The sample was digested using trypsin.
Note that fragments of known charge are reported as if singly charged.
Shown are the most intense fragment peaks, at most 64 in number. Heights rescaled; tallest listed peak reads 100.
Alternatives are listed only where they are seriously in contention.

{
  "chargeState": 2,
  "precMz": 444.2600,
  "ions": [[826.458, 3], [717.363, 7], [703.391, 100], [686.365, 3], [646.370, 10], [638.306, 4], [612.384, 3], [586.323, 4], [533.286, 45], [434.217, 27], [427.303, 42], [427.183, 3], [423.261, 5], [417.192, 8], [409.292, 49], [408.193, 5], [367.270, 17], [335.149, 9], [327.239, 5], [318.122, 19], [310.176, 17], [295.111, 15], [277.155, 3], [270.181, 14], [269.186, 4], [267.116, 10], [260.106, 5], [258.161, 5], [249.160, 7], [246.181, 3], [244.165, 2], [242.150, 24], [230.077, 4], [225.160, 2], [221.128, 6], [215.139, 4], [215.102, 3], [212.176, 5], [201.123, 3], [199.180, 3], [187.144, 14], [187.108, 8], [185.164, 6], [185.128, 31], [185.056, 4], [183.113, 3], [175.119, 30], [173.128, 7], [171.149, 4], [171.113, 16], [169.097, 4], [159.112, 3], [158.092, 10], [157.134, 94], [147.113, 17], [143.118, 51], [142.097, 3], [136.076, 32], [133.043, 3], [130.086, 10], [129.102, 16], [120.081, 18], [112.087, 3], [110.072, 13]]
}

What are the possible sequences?
ALGLVVC(cam)R
Conf.: 99%

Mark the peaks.
m/z 175.119: y_1
m/z 335.149: y_2
m/z 434.217: y_3
m/z 533.286: y_4
m/z 646.370: y_5
m/z 703.391: y_6
m/z 185.128: b_2
m/z 242.150: b_3
m/z 158.092: y_1-NH3
m/z 318.122: y_2-NH3
m/z 417.192: y_3-NH3
m/z 686.365: y_6-NH3
m/z 157.134: a_2
m/z 143.118: internal LG-CO
m/z 171.113: internal LG
m/z 260.106: internal VC(cam)
m/z 270.181: internal GLV
m/z 112.087: imm R-NH3
m/z 133.043: imm C(cam)

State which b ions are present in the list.
b2 and b3.